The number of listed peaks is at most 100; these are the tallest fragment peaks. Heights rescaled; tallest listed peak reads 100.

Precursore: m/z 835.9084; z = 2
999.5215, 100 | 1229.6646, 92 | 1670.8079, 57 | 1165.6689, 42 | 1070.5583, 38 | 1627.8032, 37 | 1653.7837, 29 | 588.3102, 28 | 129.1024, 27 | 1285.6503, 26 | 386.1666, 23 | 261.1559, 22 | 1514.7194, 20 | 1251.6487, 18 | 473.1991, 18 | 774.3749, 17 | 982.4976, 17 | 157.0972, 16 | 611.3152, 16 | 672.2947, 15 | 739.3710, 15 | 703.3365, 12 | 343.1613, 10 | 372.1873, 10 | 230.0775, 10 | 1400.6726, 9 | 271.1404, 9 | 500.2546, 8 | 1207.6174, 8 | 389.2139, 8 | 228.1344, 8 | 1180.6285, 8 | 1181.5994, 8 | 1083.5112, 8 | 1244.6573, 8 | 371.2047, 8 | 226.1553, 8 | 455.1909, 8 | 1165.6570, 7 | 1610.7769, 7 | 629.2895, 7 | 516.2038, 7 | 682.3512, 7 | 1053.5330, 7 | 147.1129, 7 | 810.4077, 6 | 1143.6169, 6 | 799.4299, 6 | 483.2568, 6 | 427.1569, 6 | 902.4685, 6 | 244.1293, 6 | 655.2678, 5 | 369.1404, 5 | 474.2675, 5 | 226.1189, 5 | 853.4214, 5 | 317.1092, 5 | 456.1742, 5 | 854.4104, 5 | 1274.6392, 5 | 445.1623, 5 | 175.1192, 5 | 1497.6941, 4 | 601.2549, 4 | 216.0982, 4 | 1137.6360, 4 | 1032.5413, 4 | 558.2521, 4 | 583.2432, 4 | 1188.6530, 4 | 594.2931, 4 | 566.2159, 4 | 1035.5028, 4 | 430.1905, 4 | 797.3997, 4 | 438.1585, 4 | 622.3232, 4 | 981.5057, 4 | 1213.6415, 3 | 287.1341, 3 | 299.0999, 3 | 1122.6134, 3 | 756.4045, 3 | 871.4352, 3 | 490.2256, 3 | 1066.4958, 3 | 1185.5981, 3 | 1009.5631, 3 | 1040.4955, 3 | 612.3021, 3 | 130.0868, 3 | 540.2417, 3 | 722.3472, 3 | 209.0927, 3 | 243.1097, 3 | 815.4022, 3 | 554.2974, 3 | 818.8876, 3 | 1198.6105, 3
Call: (+43.01)-LNDSQAPKADAQQNK (0.85)
Modified residues: carbamylation on the N-terminus; Chemical formula: C67H111N23O27; Intensity explained: 57%; Cleavages seen: 13 of 14; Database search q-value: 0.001; Measured neutral mass: 1669.802 Da; Order taken from the database: A11-Q12
What each peak is:
mz,ion
999.5215,y9
1670.8079,precursor
1070.5583,y10
588.3102,y5
129.1024,a1
1285.6503,y12
386.1666,b3
261.1559,y2
1514.7194,y14
473.1991,b4
774.3749,y7
982.4976,y9-NH3
157.0972,b1
611.3152,internal-PKADAQ
672.2947,b6
703.3365,y6
372.1873,y3-NH3
230.0775,internal-ND
1400.6726,y13
271.1404,b2
389.2139,y3
1181.5994,y11-NH3
1083.5112,b10
371.2047,y3-H2O
226.1553,internal-PK
455.1909,b4-H2O
1053.5330,y10-NH3
147.1129,y1
483.2568,internal-PKADA
902.4685,y8
244.1293,y2-NH3
655.2678,b6-NH3
369.1404,b3-NH3
317.1092,internal-NDS
456.1742,b4-NH3
1497.6941,y14-NH3
601.2549,b5
216.0982,internal-SQ
583.2432,b5-H2O
981.5057,y9-H2O
287.1341,internal-SQA
299.0999,internal-NDS-H2O
130.0868,y1-NH3
243.1097,internal-QN
1198.6105,y11

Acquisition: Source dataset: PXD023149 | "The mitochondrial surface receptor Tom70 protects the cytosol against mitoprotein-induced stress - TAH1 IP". Species of origin: Saccharomyces cerevisiae. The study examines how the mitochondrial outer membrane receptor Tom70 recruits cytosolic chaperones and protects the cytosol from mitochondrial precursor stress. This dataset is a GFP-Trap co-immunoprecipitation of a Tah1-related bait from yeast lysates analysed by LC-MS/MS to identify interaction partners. The sample: material: cell lysate; extract: GFP-Trap immunoprecipitate. The enzyme used for digestion was trypsin. MS instrument: Q Exactive HF. Charge deconvolution was applied to those fragments whose charge was readable.